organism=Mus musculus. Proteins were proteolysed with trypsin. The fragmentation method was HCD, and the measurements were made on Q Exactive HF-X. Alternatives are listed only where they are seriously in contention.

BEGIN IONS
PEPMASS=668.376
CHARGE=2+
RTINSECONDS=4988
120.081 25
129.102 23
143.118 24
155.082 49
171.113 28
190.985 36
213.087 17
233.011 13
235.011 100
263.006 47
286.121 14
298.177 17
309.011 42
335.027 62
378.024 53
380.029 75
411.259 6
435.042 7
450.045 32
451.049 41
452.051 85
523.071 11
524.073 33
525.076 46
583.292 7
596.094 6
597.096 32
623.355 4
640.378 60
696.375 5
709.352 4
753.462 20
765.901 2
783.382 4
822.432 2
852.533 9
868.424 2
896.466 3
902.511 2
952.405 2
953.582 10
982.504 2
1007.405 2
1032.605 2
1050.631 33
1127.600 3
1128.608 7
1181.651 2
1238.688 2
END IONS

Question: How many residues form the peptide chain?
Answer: The peptide has 13 residues.

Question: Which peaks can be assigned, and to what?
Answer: 640.378 y6, 753.462 y7 +I, 852.533 y8 +V, 953.582 y9 +T, 1050.631 y10 +P, 1238.688 y12 +GM, 155.082 b2 +PG, 286.121 b3 +M, 583.292 b6 +PTV, 696.375 b7 +I, 623.355 y6-NH3, 1032.605 y10-H2O

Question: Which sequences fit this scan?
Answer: PGMPTVIPPGLTR
Certainty: confident

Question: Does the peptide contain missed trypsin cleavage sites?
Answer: There are none.

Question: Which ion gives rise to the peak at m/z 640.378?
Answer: Assignment for m/z 640.378: y6, i.e. the last 6 residues (PPGLTR), charge 1+.

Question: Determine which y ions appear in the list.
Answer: y6, y7, y8, y9, y10 and y12.

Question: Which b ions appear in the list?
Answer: b2, b3, b6 and b7.